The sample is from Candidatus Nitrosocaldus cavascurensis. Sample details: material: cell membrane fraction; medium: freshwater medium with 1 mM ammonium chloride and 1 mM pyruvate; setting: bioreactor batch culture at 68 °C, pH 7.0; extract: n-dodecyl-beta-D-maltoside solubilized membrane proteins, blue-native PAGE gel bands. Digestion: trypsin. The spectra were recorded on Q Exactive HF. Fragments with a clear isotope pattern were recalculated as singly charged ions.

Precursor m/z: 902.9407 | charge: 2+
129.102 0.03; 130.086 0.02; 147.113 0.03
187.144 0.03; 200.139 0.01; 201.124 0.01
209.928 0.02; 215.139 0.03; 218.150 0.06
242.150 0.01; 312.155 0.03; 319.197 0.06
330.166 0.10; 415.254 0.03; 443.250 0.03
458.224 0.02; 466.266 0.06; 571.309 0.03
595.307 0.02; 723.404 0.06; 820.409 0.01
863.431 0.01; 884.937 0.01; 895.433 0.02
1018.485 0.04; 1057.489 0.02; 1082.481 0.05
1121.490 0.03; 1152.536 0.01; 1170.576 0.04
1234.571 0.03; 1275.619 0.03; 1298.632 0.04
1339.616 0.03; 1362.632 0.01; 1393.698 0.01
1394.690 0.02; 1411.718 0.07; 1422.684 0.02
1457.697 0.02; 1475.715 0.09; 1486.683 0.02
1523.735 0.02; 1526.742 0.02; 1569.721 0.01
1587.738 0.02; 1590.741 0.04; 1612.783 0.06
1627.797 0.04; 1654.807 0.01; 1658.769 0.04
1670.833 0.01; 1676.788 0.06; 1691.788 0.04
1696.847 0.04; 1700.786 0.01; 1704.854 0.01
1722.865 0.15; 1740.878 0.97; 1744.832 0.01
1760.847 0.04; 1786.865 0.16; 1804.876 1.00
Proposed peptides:
1) ITDLQLNM[+15.9949]DKEFTAK + a sodium ion in place of a proton (+21.982 Da) (site open) - high, 90%
Species: Candidatus Nitrosocaldus
Peak identities:
129.102 0.03 "y1-18"; 130.086 0.02 "y1-17"; 147.113 0.03 "y1"
187.144 0.03 "a2"; 200.139 0.01 "y2-18"; 201.124 0.01 "y2-17"
209.928 0.02 "unknown"; 215.139 0.03 "b2"; 218.150 0.06 "y2"
242.150 0.01 "unknown"; 312.155 0.03 "b3-18"; 319.197 0.06 "y3"
330.166 0.10 "b3"; 415.254 0.03 "a4"; 443.250 0.03 "b4"
458.224 0.02 "int TDLQ"; 466.266 0.06 "y4"; 571.309 0.03 "b5"
595.307 0.02 "y5"; 723.404 0.06 "y6"; 820.409 0.01 "unknown"
863.431 0.01 "unknown"; 884.937 0.01 "unknown"; 895.433 0.02 "unknown"
1018.485 0.04 "b9-64"; 1057.489 0.02 "y9-64"; 1082.481 0.05 "b9"
1121.490 0.03 "y9"; 1152.536 0.01 "unknown"; 1170.576 0.04 "y10-64"
1234.571 0.03 "y10"; 1275.619 0.03 "b11-64"; 1298.632 0.04 "y11-64"
1339.616 0.03 "b11"; 1362.632 0.01 "y11"; 1393.698 0.01 "unknown"
1394.690 0.02 "unknown"; 1411.718 0.07 "y12-64"; 1422.684 0.02 "b12-64"
1457.697 0.02 "y12-18"; 1475.715 0.09 "y12"; 1486.683 0.02 "b12"
1523.735 0.02 "b13-64"; 1526.742 0.02 "y13-64"; 1569.721 0.01 "b13-18"
1587.738 0.02 "b13"; 1590.741 0.04 "y13"; 1612.783 0.06 "unknown"
1627.797 0.04 "y14-64"; 1654.807 0.01 "unknown"; 1658.769 0.04 "b14"
1670.833 0.01 "unknown"; 1676.788 0.06 "unknown"; 1691.788 0.04 "y14"
1696.847 0.04 "unknown"; 1700.786 0.01 "unknown"; 1704.854 0.01 "unknown"
1722.865 0.15 "unknown"; 1740.878 0.97 "unknown"; 1744.832 0.01 "unknown"
1760.847 0.04 "unknown"; 1786.865 0.16 "unknown"; 1804.876 1.00 "precursor"